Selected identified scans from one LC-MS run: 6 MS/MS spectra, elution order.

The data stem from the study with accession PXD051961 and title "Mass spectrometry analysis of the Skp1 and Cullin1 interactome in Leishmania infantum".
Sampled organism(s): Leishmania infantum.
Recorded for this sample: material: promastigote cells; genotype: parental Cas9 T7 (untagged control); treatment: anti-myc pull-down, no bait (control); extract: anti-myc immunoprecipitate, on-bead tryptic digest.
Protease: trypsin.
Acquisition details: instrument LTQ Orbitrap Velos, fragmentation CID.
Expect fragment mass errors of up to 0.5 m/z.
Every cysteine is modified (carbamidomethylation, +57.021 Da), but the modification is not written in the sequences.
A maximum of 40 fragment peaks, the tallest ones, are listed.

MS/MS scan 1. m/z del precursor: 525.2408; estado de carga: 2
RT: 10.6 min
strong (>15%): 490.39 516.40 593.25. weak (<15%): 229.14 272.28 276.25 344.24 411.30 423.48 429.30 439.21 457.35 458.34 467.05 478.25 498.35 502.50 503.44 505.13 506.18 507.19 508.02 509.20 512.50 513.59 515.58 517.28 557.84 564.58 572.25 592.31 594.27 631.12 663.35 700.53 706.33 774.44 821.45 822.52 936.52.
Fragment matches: 276.25 = y2; 478.25 = y4; 593.25 = y5; 706.33 = y6; 821.45 = y7; 411.30 = y7++; 936.52 = y8; 229.14 = b2; 344.24 = b3; 457.35 = b4; 572.25 = b5; 774.44 = b7; 439.21 = b4-H2O; 429.30 = a4; 516.40 = prec-H2O++; 594.27 = y5 isotope; 822.52 = y7 isotope
Likeliest peptide: LDDLDSDTR, 0.99
Modifications: none | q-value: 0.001 | Precursor neutral mass: 1048.467 Da

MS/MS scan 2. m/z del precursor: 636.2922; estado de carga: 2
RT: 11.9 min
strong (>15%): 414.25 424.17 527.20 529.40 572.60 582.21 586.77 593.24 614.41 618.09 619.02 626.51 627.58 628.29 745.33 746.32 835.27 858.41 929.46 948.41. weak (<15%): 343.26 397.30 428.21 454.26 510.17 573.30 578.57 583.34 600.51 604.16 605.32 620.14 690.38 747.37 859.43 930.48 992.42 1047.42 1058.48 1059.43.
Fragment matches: 454.26 = y3; 582.21 = y4; 745.33 = y5; 858.41 = y6; 929.46 = y7; 1058.48 = y8; 586.77 = y9++; 343.26 = b3; 414.25 = b4; 527.20 = b5; 690.38 = b6; 948.41 = b8-NH3; 627.58 = prec-H2O++; 746.32 = y5 isotope; 859.43 = y6 isotope; 930.48 = y7 isotope; 1059.43 = y8 isotope
Likeliest peptide: VNEAIYQM(ox)CK, 0.99
Modifications: oxidation on M8 | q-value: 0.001 | Precursor neutral mass: 1270.570 Da

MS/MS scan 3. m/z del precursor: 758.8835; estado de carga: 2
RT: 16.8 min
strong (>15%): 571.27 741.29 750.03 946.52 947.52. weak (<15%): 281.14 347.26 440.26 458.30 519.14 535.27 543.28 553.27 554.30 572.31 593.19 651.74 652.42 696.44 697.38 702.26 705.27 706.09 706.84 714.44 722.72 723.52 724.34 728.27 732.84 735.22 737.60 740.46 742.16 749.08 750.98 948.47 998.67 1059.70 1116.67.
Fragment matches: 347.26 = y3; 519.14 = y5; 946.52 = y10; 1059.70 = y11; 1116.67 = y12; 458.30 = b5; 571.27 = b6; 998.67 = b11; 440.26 = b5-H2O; 553.27 = b6-H2O; 737.60 = b8-H2O; 543.28 = a6; 750.03 = prec-H2O++; 554.30 = b6-H2O isotope; 572.31 = b6 isotope; 947.52 = y10 isotope
Likeliest peptide: ITGEGLPSSGVGDATR, 0.90
Modifications: none | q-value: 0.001 | Precursor neutral mass: 1515.752 Da

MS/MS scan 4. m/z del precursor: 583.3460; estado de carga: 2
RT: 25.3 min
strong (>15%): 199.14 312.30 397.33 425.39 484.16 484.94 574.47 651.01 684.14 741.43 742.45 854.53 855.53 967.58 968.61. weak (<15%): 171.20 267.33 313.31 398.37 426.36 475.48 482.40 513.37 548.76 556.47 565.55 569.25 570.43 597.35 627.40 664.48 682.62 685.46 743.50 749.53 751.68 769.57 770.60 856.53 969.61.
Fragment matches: 484.16 = y4; 597.35 = y5; 741.43 = y7; 854.53 = y8; 967.58 = y9; 199.14 = b2; 312.30 = b3; 425.39 = b4; 482.40 = b5; 682.62 = b7; 769.57 = b8; 856.53 = b9; 475.48 = y9-H2O++; 664.48 = b7-H2O; 751.68 = b8-H2O; 171.20 = a2; 397.33 = y3 or a4; 574.47 = prec-H2O++; 426.36 = b4 isotope; 742.45 = y7 isotope; 770.60 = b8 isotope; 855.53 = y8 isotope; 968.61 = y9 isotope
Likeliest peptide: VVIIGSISSYK, 0.99
Modifications: none | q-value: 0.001 | Precursor neutral mass: 1164.677 Da

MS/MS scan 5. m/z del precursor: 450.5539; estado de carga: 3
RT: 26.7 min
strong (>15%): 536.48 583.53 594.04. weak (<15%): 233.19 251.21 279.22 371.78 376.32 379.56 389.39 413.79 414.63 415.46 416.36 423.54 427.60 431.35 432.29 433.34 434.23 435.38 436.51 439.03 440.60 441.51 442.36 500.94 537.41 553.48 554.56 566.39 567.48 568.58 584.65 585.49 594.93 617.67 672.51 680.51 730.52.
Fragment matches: 371.78 = y6++; 436.51 = y7++; 500.94 = y8++; 536.48 = y9++; 594.04 = y10++; 279.22 = b2
Likeliest peptide: YDAEEVAHFLR, 0.99
Modifications: none | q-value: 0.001 | Precursor neutral mass: 1348.640 Da

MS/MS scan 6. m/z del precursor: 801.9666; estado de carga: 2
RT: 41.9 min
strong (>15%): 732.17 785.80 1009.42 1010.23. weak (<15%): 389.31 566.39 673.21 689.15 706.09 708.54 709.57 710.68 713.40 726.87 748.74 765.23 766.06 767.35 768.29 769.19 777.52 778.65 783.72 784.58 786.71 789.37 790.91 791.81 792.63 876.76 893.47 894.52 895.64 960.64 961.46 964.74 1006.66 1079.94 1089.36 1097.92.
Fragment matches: 708.54 = y6; 893.47 = y8; 1006.66 = y9; 689.15 = y13++; 710.68 = b7; 767.35 = b8; 768.29 = b8 isotope; 894.52 = y8 isotope
Likeliest peptide: LLVTGLLGQTGLFDR, 0.90
Modifications: none | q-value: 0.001 | Precursor neutral mass: 1601.919 Da